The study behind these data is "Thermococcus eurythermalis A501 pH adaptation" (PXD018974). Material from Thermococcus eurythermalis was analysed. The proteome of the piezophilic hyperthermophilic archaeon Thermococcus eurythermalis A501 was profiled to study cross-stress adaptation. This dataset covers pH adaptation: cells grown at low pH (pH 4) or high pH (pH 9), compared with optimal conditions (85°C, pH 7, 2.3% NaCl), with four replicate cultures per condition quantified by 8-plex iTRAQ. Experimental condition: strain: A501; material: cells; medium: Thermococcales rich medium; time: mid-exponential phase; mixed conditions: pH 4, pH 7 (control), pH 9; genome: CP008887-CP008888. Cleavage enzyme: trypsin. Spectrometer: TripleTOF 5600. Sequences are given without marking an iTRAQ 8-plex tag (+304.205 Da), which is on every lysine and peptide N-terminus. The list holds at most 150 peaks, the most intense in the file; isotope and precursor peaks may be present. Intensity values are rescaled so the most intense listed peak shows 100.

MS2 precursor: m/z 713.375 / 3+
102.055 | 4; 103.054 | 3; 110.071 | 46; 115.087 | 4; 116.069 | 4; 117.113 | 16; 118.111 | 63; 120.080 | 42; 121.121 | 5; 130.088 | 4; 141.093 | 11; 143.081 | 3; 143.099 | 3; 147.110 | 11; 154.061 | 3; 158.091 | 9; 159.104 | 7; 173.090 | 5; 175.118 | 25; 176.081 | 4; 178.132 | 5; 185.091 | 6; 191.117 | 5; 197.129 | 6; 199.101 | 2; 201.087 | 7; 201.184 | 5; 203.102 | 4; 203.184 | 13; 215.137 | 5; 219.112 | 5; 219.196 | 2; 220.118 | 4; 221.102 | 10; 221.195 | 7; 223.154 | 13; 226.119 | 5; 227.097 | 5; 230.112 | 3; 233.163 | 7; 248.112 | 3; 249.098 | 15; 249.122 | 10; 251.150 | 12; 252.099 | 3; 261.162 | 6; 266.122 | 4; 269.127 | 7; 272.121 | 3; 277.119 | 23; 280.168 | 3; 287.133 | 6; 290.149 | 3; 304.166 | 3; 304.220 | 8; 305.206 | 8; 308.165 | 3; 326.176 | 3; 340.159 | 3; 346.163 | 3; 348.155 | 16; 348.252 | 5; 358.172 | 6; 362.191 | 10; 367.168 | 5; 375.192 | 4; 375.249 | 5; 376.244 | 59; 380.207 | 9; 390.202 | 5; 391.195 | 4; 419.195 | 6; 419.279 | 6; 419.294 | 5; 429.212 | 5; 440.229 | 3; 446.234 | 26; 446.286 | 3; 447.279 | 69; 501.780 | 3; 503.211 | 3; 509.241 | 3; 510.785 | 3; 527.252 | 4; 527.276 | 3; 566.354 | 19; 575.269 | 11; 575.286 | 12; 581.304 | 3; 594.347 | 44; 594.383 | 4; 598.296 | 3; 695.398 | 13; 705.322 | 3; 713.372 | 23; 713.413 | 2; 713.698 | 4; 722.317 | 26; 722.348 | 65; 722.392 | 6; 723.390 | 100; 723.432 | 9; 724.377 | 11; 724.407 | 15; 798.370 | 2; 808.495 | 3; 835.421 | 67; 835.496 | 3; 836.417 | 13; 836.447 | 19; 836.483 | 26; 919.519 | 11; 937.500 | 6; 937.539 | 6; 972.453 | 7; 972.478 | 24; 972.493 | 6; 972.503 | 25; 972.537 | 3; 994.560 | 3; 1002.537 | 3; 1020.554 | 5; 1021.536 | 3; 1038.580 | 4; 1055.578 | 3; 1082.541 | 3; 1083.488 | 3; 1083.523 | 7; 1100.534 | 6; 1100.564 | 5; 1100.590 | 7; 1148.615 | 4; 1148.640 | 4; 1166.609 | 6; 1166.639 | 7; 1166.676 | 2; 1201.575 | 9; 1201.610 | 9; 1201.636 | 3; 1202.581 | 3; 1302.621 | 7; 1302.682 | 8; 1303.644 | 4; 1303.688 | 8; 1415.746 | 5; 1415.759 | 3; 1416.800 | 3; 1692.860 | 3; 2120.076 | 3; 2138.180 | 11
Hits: {"AAFEITTQHLFEAAER": "high"}
Modifications: only the fixed ones | Calculated mass: 2137.1111 Da | Share of listed intensity explained: 66% | Backbone bonds with an ion: 15 of 15 | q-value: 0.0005 | Protein match: DNA-directed RNA polymerase subunit Rpo1C (rpo1C, A0A097QU57) | Location: 337-352 | Organism: Thermococcus eurythermalis | Order not shown by the fragments: none
Peak identities: 175.118 is y1 | 304.166 is y2 | 375.192 is y3 | 446.234 is y4 | 575.286 is y5 | 722.348 is y6 | 835.421 is y7 | 972.493 is y8 | 1100.534 is y9 | 1201.610 is y10 | 1302.621 is y11 | 1415.746 is y12 | 376.244 is b1 | 447.279 is b2 | 594.347 is b3 | 723.390 is b4 | 836.483 is b5 | 937.539 is b6 | 1038.580 is b7 | 1166.639 is b8 | 1303.644 is b9 | 1416.800 is b10 | 1692.860 is b12 | 158.091 is y1-NH3 | 287.133 is y2-NH3 | 358.172 is y3-NH3 | 429.212 is y4-NH3 | 705.322 is y6-NH3 | 1082.541 is y9-H2O | 1083.523 is y9-NH3 | 919.519 is b6-H2O | 1020.554 is b7-H2O | 1148.615 is b8-H2O | 348.252 is a1 | 419.294 is a2 | 566.354 is a3 | 695.398 is a4 | 808.495 is a5 | 713.372 is prec³⁺ | 115.087 is internal AA-CO | 143.081 is internal AA | 173.090 is internal EA-CO | 185.091 is internal TT-H2O | 191.117 is internal AF-CO | 197.129 is internal IT-H2O | 201.087 is internal EA | 203.102 is internal TT | 215.137 is internal IT | 219.112 is internal AF | 223.154 is internal HL-CO | 230.112 is internal TQ | 233.163 is internal LF-CO | 249.122 is internal FE-CO | 251.150 is internal HL | 261.162 is internal LF | 266.122 is internal QH | 272.121 is internal EAA | 277.119 is internal FE | 348.155 is internal AFE | 367.168 is internal TQH | 390.202 is internal FEI | 419.195 is internal FEAA | 527.252 is internal HLFE | 102.055 is E immonium | 110.071 is H immonium | 305.206 is whole tag | 117.113 is tag reporter | 118.111 is tag reporter | 121.121 is tag reporter | 713.698 is prec³⁺ iso1 | 836.417 is y7 iso1